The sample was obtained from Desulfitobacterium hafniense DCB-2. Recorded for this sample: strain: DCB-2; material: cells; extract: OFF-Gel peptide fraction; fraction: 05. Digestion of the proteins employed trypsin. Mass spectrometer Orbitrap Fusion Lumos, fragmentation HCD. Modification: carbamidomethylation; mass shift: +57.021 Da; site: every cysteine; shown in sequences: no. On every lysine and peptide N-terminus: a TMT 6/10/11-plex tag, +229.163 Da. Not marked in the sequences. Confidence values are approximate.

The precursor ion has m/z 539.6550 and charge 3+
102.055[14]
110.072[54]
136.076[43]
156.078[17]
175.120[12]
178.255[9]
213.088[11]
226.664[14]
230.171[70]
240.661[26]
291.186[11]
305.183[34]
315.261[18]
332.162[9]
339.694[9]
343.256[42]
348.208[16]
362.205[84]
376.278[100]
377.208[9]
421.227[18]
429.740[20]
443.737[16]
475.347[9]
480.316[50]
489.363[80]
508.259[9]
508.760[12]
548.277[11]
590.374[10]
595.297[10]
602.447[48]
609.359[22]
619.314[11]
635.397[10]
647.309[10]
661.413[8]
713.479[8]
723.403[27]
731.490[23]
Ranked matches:
1. IHENYELLK - 99%
Modifications: only the fixed ones
Precursor error: +5.7 ppm
Explained intensity: 76%
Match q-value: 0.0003
From protein: Homoserine kinase (thrB, B8FU92)
Position in protein: 204-212
Specificity: one end was not made by the enzyme
Residues whose order the peaks leave open: none
Interpreted peaks: 376.278 is y1; 362.205 is b4++; 489.363 is y2; 230.171 is whole tag; 110.072 is imm. H; 480.316 is b2; 602.447 is y3; 136.076 is imm. Y; 343.256 is b1; 305.183 is b3++; 723.403 is b4; 240.661 is b2++; 731.490 is y4; 609.359 is b3; 315.261 is a1; 443.737 is b5++; 102.055 is imm. E; 508.259 is b6++; 713.479 is y4-H2O